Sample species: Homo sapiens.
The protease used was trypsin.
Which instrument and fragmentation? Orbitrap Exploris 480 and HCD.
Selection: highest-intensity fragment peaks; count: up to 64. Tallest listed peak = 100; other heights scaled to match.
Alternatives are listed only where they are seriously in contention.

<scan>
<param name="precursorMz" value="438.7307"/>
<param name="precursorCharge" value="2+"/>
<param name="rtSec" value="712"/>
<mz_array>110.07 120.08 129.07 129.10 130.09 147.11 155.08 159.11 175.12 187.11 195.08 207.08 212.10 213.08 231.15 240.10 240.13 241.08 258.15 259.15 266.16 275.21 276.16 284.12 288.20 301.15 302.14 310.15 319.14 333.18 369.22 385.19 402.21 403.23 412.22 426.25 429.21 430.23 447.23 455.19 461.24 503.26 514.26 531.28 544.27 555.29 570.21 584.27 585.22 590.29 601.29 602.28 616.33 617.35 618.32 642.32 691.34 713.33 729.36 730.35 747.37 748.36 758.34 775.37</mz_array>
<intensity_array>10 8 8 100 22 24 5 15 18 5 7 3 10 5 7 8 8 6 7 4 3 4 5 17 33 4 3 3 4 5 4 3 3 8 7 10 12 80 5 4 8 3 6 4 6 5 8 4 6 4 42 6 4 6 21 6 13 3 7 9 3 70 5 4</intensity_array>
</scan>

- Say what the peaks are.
  147.11 = y1+, 276.16 = y2+, 333.18 = y3+, 430.23 = y4+, 544.27 = y5+, 601.29 = y6+, 748.36 = y7+, 447.23 = b4+, 730.35 = b7+, 129.10 = y1-H2O+, 130.09 = y1-NH3+, 258.15 = y2-H2O+, 412.22 = y4-H2O+, 259.15 = b2-NH3+, 713.33 = b7-NH3+, 155.08 = internal PG, 212.10 = internal NP, 284.12 = internal PGE, 319.14 = internal FGN, 120.08 = F immonium

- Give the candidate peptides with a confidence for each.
  KFGNPGEK
Confidence: very strong, 99%

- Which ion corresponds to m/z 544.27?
  The signal at m/z 544.27 corresponds to y5+, namely the last 5 residues (NPGEK), charge 1+.

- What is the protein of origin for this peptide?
  Probable ATP-dependent RNA helicase DDX5 (DDX5, P17844), residues 33 to 40.